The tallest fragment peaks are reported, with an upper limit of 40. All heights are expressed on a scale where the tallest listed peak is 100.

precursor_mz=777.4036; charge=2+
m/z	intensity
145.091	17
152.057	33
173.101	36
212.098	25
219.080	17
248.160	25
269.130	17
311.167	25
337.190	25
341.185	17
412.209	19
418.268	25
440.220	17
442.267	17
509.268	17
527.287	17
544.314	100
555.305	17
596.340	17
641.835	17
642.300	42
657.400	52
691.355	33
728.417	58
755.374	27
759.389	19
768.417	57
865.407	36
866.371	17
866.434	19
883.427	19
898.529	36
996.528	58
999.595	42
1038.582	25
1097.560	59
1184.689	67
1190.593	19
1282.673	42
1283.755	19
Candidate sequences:
1) TAVGQTIQIGS[Phospho]GITK, very strong, 98%
PTMs: phosphorylation on S11
Monoisotopic mass: 1552.7862 Da
Error: +4.2 ppm
Bond coverage: 8 of 14
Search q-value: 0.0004
Protein match: Cell division protein FtsZ (ftsZ, P0A9A8)
Protein positions: 52-66
Protein's organism: Escherichia coli
Measured neutral mass: 1552.793 Da
Annotated peaks: [(248.160, "y2+"), (311.167, "b4-H2O+"), (418.268, "y4+"), (440.220, "b5-NH3+"), (544.314, "y6-H3PO4+"), (641.835, "y12++"), (657.400, "y7-H3PO4+"), (691.355, "y13++"), (728.417, "parent-H3PO4++"), (755.374, "y7+"), (865.407, "y8-H2O+"), (883.427, "y8+"), (898.529, "y9-H3PO4+"), (996.528, "y9+"), (999.595, "y10-H3PO4+"), (1097.560, "y10+"), (1283.755, "y13-H3PO4+")]

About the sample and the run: Origin (species): Escherichia coli. The proteins had been digested by trypsin. The instrument used was TripleTOF 5600.